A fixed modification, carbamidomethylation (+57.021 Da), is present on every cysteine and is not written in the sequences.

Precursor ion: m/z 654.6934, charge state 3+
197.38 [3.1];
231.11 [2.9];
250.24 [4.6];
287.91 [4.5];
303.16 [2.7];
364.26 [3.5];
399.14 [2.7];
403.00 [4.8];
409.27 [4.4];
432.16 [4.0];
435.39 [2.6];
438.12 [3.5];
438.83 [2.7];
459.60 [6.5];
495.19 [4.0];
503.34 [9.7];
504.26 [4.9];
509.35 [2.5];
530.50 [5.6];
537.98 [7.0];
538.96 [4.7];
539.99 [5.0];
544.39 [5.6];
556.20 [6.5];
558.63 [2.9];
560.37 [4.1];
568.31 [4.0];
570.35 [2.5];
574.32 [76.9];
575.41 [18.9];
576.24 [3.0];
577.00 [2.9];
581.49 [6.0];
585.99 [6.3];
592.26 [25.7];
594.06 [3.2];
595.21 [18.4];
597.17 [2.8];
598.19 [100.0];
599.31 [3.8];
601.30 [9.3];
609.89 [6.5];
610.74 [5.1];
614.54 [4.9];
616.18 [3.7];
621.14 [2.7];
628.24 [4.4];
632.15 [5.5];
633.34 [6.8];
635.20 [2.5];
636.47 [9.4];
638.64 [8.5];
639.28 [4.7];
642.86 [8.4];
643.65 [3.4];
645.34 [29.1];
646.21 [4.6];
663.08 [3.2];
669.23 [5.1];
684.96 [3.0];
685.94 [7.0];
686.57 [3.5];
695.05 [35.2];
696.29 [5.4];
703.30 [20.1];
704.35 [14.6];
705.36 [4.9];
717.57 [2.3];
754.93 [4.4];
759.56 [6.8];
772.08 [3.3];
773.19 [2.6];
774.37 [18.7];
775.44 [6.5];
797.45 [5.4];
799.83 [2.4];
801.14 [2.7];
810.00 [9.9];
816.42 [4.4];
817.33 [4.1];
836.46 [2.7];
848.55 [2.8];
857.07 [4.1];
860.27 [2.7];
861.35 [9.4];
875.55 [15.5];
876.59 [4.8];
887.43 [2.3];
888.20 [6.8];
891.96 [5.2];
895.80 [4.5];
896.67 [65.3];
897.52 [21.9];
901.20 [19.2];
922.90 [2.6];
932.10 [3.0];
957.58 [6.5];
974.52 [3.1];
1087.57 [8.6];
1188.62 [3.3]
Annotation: 364.26 y3 | 574.32 y5 | 575.41 y5 iso1 | 595.21 b11^2 | 598.19 y16^3 | 645.34 y6 | 646.21 y6 iso1 | 695.05 b13^2 | 774.37 y7 | 775.44 y7 iso1 | 861.35 b8 | 875.55 y8 | 876.59 y8 iso1 | 896.67 y16^2 | 974.52 b9 | 1087.57 b10 | 1188.62 b11
Peptide call: VAPEEHPTLLTEAPLNPK(+6)
Estimated probability: 99%
Modified residues: a heavy SILAC label on K18
Calculated monoisotopic mass: 1961.0565 Da
Precursor mass error: +0.9 ppm
Share of listed intensity explained: 48%
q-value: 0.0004
Precursor neutral mass: 1961.058 Da
Residues the ladder does not order: V1-A2, P3-T8, P14-L15, N16-K18

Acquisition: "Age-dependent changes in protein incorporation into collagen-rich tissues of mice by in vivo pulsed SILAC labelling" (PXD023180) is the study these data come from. Origin (species): Mus musculus. The sample: treatment: pulsed SILAC heavy lysine diet. Proteolysis was carried out with trypsin. Fragmentation was done with CID. Fragment m/z values are accurate only to about 0.5.